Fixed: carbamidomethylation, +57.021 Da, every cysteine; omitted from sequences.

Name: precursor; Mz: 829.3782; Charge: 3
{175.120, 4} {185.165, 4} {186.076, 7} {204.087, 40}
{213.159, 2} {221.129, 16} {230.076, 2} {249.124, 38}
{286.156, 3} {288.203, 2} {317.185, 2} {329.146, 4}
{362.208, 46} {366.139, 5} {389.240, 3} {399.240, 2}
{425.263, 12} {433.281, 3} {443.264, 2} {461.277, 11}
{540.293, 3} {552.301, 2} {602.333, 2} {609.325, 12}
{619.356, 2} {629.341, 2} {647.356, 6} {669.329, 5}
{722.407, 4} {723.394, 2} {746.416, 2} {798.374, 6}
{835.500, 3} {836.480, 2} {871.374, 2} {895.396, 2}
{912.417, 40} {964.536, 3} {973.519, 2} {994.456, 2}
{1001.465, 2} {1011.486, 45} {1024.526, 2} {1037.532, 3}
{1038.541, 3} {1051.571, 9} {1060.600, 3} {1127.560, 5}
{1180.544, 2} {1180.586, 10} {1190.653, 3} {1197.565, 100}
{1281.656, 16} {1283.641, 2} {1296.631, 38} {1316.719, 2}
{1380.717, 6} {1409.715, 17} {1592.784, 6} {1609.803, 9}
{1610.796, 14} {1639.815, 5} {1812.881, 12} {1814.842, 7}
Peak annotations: oxonium HexNAc-H2O (186.076) | oxonium HexNAc (204.087) | b2 (230.076) | b3 (329.146) | oxonium HexHexNAc (366.139) | y3 (389.240) | y4 (552.301) | y5 (609.325) | y6 (722.407) | y7 (835.500) | b8-NH3 (871.374) | y8 (964.536) | b9 (1001.465) | y9 (1051.571) | y11 (1281.656) | y12 (1380.717) | Y0 (1609.803) | Y0 iso1 (1610.796) | Y1 (1812.881)
Call: DNVTESELLGYLEK with an N-glycan of about 876 Da, composition not settled
Confidence in the match: 0.90
Measured neutral mass: 2485.113 Da

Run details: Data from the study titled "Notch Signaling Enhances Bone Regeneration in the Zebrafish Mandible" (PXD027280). This one is from Danio rerio. Conditions of this sample: material: regenerating mandible tissue. The enzyme used for digestion was trypsin. Mass spectrometer used: Q Exactive HF. Fragment peaks have been charge-reduced to 1+ wherever their charge could be determined.